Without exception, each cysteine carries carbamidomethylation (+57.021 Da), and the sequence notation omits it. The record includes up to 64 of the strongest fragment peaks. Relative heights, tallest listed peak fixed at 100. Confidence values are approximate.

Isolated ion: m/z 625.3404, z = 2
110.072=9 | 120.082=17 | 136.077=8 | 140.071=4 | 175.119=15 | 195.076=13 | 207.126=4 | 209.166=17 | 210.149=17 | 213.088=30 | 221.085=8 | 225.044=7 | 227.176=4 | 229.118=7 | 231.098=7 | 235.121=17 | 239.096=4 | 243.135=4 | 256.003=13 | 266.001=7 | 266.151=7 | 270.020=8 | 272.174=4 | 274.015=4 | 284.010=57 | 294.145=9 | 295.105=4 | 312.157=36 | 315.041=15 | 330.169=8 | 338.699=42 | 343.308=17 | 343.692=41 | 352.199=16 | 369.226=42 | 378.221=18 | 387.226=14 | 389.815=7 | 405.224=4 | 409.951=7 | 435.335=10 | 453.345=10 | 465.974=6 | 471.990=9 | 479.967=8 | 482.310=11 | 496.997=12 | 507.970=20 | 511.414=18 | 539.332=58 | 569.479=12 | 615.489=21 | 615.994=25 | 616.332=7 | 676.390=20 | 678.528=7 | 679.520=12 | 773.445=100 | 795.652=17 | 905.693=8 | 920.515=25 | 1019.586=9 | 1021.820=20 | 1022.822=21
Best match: ETVFPHGLPPR
P(correct): 99%
Calculated monoisotopic mass: 1248.6615 Da; Backbone bonds with an ion: 9 of 10; Protein: Small ribosomal subunit protein mS29 (DAP3, P51398); Residues: 76-86; Organism: Homo sapiens; Measured neutral mass: 1248.666 Da; Residues the ladder does not order: E1-T2
Fragment annotation:
110.072=9 "immonium H" | 120.082=17 "immonium F" | 136.077=8 "?" | 140.071=4 "?" | 175.119=15 "y1" | 195.076=13 "?" | 207.126=4 "internal PH-CO" | 209.166=17 "?" | 210.149=17 "?" | 213.088=30 "b2-H2O" | 221.085=8 "?" | 225.044=7 "?" | 227.176=4 "?" | 229.118=7 "?" | 231.098=7 "b2" | 235.121=17 "internal PH" | 239.096=4 "?" | 243.135=4 "?" | 256.003=13 "?" | 266.001=7 "?" | 266.151=7 "?" | 270.020=8 "?" | 272.174=4 "y2" | 274.015=4 "?" | 284.010=57 "?" | 294.145=9 "?" | 295.105=4 "?" | 312.157=36 "b3-H2O" | 315.041=15 "?" | 330.169=8 "b3" | 338.699=42 "y6++" | 343.308=17 "?" | 343.692=41 "?" | 352.199=16 "y3-NH3" | 369.226=42 "y3" | 378.221=18 "?" | 387.226=14 "y7++" | 389.815=7 "?" | 405.224=4 "internal PHGL" | 409.951=7 "?" | 435.335=10 "?" | 453.345=10 "?" | 465.974=6 "?" | 471.990=9 "?" | 479.967=8 "?" | 482.310=11 "y4" | 496.997=12 "?" | 507.970=20 "?" | 511.414=18 "?" | 539.332=58 "y5" | 569.479=12 "?" | 615.489=21 "?" | 615.994=25 "?" | 616.332=7 "parent-H2O++" | 676.390=20 "y6" | 678.528=7 "?" | 679.520=12 "?" | 773.445=100 "y7" | 795.652=17 "?" | 905.693=8 "?" | 920.515=25 "y8" | 1019.586=9 "y9" | 1021.820=20 "?" | 1022.822=21 "?"

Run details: The sample material stems from Homo sapiens. Fragmentation = HCD.